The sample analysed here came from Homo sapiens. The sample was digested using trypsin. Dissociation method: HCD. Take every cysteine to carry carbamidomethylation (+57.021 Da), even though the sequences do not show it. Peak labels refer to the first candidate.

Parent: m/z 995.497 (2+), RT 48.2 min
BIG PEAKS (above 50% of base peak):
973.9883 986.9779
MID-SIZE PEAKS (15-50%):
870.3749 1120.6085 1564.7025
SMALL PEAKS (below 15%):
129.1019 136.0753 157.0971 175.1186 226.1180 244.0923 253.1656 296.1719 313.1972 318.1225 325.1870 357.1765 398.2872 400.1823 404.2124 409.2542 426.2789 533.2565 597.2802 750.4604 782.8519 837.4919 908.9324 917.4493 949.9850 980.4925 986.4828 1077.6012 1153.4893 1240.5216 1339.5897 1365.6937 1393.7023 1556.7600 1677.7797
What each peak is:
m/z 986.9779: parent-NH3²⁺
m/z 870.3749: y7
m/z 1120.6085: b10
m/z 1564.7025: y14
m/z 1240.5216: y11
m/z 313.1972: b2
m/z 1153.4893: y10
m/z 129.1019: a1
m/z 175.1186: y1
m/z 1677.7797: y15
m/z 318.1225: y2-NH3
m/z 986.4828: parent-H2O²⁺
m/z 837.4919: b7
m/z 1393.7023: b13
m/z 782.8519: y14²⁺
m/z 597.2802: y4
m/z 157.0971: b1
m/z 226.1180: internal PQ
m/z 1339.5897: y12
m/z 136.0753: Y immonium
m/z 917.4493: y16²⁺
m/z 296.1719: b2-NH3
m/z 426.2789: b3
m/z 1556.7600: b14
m/z 908.9324: y16-NH3²⁺
m/z 409.2542: b3-NH3
m/z 398.2872: a3
m/z 750.4604: b6
m/z 325.1870: internal PQV
Sequence: [Carbamyl]-LRLPQVSPADSGEYVCR
P(correct): 0.99
Calculated mass: 1988.9738 Da; Intensity explained: 69%; From protein: Basement membrane-specific heparan sulfate proteoglycan core protein (HSPG2, P98160); Precursor neutral mass: 1988.979 Da; Stretches of unproven order: P4-Q5, P8-D10, S11-E13, V15-C16